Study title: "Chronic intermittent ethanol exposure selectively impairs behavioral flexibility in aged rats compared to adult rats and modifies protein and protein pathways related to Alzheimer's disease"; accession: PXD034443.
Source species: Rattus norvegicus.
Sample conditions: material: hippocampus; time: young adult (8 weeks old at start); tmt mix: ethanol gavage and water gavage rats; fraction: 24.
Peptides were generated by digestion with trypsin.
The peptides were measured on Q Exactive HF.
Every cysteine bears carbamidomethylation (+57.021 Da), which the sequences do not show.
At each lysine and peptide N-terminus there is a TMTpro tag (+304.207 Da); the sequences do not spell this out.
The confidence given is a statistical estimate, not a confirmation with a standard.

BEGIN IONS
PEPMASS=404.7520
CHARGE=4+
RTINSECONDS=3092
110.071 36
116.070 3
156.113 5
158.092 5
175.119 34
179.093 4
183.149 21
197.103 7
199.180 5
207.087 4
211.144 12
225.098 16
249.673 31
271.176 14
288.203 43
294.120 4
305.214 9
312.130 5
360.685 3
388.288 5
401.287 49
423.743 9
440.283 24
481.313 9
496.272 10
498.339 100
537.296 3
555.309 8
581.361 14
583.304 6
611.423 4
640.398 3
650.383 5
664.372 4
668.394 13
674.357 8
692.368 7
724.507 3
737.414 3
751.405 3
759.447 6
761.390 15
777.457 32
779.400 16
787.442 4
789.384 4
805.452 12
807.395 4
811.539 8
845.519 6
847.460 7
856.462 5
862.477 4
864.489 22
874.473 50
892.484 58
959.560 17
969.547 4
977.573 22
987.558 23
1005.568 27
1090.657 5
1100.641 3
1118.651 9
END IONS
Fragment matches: 498.339 y4, 892.484 b5, 874.473 b5-18, 401.287 y3, 288.203 y2, 110.071 imm. H, 175.119 y1, 777.457 a4, 249.673 y4^2+, 1005.568 b6, 987.558 b6-18, 977.573 a6, 864.489 a5, 183.149 internal-LP-28, 225.098 internal-SH, 581.361 b2, 271.176 y2-17, 668.394 b3, 805.452 b4, 211.144 internal-LP, 305.214 tag ion, 481.313 y4-17, 1118.651 b7, 811.539 y7, 197.103 internal-SH-28, 312.130 internal-SHS, 650.383 b3-18, 1090.657 a7, 158.092 y1-17, 294.120 internal-SHS-18, 787.442 b4-18, 207.087 internal-SH-18, 611.423 y5, 1100.641 b7-18, 640.398 a3, 724.507 y6
Call: IYSHSLLPIIR [near certain]
Modifications: only the fixed ones; Precursor mass error: +0.4 ppm; Share of listed intensity explained: 78%; Protein match: Trifunctional purine biosynthetic protein adenosine-3 (Gart, A6JLG8); Precursor neutral mass: 1614.979 Da; Order taken from the database: I1-Y2